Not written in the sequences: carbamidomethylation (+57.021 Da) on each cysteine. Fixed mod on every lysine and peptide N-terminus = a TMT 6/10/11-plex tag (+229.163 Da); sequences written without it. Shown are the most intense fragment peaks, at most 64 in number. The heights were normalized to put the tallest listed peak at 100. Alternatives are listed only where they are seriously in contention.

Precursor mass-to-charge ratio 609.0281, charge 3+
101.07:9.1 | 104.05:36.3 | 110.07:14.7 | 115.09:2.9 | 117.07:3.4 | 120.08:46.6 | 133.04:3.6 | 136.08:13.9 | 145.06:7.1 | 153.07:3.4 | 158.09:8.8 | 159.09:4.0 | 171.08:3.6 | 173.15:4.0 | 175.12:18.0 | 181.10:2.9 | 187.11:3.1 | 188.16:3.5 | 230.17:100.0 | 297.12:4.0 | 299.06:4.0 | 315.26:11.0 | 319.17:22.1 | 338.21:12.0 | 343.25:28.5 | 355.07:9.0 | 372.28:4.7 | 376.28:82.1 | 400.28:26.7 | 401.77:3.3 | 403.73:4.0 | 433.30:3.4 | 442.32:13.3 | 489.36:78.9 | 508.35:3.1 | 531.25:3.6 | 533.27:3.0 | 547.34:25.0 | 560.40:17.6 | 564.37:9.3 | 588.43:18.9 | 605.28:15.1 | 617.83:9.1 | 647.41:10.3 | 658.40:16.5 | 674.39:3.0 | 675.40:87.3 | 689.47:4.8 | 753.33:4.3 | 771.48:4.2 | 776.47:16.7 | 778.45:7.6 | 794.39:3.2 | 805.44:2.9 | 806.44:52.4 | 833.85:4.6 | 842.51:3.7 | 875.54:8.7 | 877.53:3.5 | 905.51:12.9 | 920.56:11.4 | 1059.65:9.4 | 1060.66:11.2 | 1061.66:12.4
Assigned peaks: 376.28 (y1 +K), 489.36 (y2 +L), 588.43 (y3 +V), 689.47 (y4 +T), 920.56 (y7 +SGS), 400.28 (b2 +GI), 547.34 (b3 +F), 675.40 (b4 +Q), 806.44 (b5 +M), 905.51 (b6 +V), 372.28 (a2), 647.41 (a4), 778.45 (a5), 117.07 (SG-CO internal), 145.06 (SG internal), 187.11 (VS internal), 101.07 (imm. Q), 104.05 (imm. M), 120.08 (imm. F), 230.17 (cleaved tag)
Peptide matches:
#1 GIFQMVSGSTVLK (confident, 98%)
Mods: only the fixed ones; Backbone bonds with an ion: 9 of 12; Protein's organism: Felis catus

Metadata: Sample organism: Felis catus. Recorded for this sample: material: serum. The digestion used trypsin. Tandem mass spectra were obtained on Q Exactive.